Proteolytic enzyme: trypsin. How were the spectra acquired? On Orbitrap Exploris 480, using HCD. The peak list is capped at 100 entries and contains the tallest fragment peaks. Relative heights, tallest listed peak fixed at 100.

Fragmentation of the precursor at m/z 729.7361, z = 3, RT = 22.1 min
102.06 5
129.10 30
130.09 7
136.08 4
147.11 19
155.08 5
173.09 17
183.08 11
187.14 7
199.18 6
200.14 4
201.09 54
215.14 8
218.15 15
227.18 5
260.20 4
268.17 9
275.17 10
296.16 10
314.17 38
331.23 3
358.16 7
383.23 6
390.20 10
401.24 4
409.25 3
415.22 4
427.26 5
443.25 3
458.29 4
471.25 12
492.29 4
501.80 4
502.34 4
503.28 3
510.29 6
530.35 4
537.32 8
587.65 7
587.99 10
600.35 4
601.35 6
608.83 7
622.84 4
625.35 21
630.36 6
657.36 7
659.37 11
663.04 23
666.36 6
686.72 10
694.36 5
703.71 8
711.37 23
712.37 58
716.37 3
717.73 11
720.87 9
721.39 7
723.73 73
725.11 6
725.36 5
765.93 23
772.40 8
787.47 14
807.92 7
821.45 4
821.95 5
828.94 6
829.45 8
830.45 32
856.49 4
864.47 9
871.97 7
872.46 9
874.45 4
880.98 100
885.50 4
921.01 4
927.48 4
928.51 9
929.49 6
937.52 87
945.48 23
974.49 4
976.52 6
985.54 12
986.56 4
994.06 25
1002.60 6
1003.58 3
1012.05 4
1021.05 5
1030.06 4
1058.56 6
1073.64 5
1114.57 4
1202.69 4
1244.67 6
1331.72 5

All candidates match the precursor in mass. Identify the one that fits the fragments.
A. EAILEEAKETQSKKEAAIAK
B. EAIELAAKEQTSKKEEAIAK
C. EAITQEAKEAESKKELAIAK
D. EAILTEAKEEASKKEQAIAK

D; EAILTEAKEEASKKEQAIAK.

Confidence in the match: confident
Peak assignments:
mz,ion
102.06,a1
129.10,y1-18
130.09,y1-17
147.11,y1
173.09,a2
183.08,b2-18
187.14,int(LT-28)
199.18,int(IL-28)
200.14,y2-18
201.09,b2
215.14,int(LT)
218.15,y2
227.18,int(IL)
296.16,b3-18
314.17,b3
331.23,y3
409.25,b4-18
427.26,b4
458.29,y8^2+
501.80,y9^2+
510.29,b5-18
537.32,y10^2+
625.35,y17^3+
657.36,y12-18^2+
659.37,y6
663.04,y18^3+
666.36,y12^2+
686.72,y19^3+
723.73,prec-18^3+
765.93,y14^2+
787.47,y7
821.45,y15-18^2+
821.95,y15-17^2+
829.45,b15^2+
830.45,y15^2+
856.49,b8
871.97,y16-18^2+
872.46,y16-17^2+
880.98,y16^2+
928.51,y17-18^2+
937.52,y17^2+
976.52,b18-18^2+
985.54,b9
994.06,y18^2+
1002.60,y9
1012.05,b19-18^2+
1021.05,b19^2+
1073.64,y10
1114.57,b10
1202.69,y11
1331.72,y12